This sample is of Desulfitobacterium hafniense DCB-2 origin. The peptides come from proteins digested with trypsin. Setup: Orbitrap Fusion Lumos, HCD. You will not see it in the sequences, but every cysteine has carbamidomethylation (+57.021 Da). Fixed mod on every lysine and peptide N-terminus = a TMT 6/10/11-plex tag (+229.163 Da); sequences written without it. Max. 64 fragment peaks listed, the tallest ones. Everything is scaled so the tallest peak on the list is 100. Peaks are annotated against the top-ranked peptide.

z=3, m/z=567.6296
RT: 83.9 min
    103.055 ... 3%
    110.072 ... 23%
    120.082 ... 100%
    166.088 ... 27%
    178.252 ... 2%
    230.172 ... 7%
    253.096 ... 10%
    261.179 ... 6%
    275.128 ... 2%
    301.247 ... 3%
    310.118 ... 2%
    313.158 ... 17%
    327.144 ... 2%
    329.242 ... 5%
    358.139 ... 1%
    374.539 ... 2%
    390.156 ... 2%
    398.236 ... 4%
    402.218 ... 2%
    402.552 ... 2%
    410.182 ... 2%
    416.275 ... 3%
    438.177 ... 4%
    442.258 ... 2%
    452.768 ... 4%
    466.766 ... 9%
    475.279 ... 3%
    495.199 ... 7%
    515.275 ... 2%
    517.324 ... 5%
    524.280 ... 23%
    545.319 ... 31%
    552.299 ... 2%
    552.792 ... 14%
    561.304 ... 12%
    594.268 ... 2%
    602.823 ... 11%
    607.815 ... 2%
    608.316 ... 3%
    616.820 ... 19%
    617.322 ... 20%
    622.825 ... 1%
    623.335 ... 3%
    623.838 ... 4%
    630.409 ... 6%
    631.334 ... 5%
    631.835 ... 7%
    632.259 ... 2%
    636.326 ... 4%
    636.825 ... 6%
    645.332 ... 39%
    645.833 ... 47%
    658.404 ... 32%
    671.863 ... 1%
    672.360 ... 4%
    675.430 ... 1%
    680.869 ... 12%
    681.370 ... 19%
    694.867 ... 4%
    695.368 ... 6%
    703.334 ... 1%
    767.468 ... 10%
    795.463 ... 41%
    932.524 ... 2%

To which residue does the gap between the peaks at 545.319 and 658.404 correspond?
A gap of 113.085 fits leucine or isoleucine (L/I), residue mass 113.084.

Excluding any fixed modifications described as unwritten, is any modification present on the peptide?
No, there is none to report.

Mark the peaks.
166.088	y1
313.158	y2
329.242	b1
416.275	b2
545.319	b3
658.404	b4
795.463	b5
398.236	b5²⁺
932.524	b6
466.766	b6²⁺
524.280	b7²⁺
552.792	b8²⁺
616.820	b9²⁺
645.332	b10²⁺
694.867	b11²⁺
515.275	b7-H2O²⁺
607.815	b9-H2O²⁺
636.326	b10-H2O²⁺
636.825	b10-NH3²⁺
301.247	a1
517.324	a3
630.409	a4
767.468	a5
253.096	HD internal
275.128	HH internal
310.118	HDG internal
358.139	DGQG internal
390.156	HHD internal
438.177	HDGQ internal
110.072	immonium H
120.082	immonium F
230.172	cleaved tag
608.316	b9-H2O²⁺+i
617.322	b9²⁺+i
645.833	b10²⁺+i
695.368	b11²⁺+i

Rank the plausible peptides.
VSEIHHDGQGVFF
Probability: 0.99
Could also be: none

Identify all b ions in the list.
b1, b2, b3, b4, b5, b6, b7, b8, b9, b10 and b11.

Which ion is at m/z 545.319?
The annotation at m/z 545.319 is b3, which stands for the first 3 residues (VSE), charge 1+.